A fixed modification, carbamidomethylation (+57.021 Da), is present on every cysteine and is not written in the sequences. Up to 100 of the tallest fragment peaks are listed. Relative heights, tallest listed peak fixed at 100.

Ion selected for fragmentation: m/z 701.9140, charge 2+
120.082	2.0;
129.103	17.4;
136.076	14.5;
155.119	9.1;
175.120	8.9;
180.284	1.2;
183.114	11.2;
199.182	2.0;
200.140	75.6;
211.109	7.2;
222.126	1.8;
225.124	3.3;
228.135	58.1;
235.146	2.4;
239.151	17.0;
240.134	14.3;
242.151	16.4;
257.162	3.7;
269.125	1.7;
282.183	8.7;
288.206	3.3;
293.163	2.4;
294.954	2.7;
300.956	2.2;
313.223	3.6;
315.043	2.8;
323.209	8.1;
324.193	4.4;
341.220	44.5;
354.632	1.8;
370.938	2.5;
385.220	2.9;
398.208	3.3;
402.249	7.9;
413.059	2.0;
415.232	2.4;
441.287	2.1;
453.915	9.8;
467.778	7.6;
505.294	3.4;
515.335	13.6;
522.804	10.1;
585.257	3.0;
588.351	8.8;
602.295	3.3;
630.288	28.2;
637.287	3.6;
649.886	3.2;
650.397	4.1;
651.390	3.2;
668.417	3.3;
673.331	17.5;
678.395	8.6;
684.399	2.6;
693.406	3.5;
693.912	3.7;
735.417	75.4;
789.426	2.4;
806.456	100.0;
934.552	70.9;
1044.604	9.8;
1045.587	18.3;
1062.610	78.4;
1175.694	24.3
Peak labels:
175.12,y1+
288.21,y2+
402.25,y3+
515.34,y4+
678.40,y5+
735.42,y6+
806.46,y7+
934.55,y8+
467.78,y8++
1062.61,y9+
1175.69,y10+
588.35,y10++
228.14,b2+
341.22,b3+
668.42,b6+
385.22,y3-NH3+
789.43,y7-NH3+
1045.59,y9-NH3+
211.11,b2-NH3+
323.21,b3-H2O+
324.19,b3-NH3+
650.40,b6-H2O+
651.39,b6-NH3+
200.14,a2+
313.22,a3+
693.41,p-NH3++
242.15,internal IQ
257.16,internal QK
441.29,internal IQKA
136.08,Y immonium
693.91,p-NH3++ 13C
Proposed peptides:
* NLIQKAGYLNLR 99%
Calculated monoisotopic mass: 1401.8092 Da
Bonds covered: 10 of 11
Source protein: DCC-interacting protein 13-beta (APPL2, Q8NEU8)
Residues: 276-287
Species: Homo sapiens
Observed mass: 1401.813 Da

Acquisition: The biological source of the sample is Homo sapiens. Digested with trypsin. Acquired with HCD fragmentation.